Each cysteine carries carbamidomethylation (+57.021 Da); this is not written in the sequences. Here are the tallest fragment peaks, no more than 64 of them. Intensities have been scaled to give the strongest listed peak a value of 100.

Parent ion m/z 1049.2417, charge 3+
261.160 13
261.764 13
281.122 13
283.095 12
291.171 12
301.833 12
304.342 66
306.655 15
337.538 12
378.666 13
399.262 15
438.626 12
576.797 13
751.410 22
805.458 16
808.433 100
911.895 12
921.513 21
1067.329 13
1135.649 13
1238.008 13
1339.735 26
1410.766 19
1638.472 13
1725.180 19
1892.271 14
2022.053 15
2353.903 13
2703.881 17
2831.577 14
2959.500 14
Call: TVPHGLVTPLGSYSGLGVAGFTLLGGTGFLTR
ID confidence: 60%
Precursor neutral mass: 3144.703 Da
Matched peaks: y7 751.41, y8 808.43, y9 921.51, y11 1135.65, y13 1339.74, y14 1410.77, b8 805.46

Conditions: The peptides come from proteins digested with trypsin. Instrument | Q Exactive.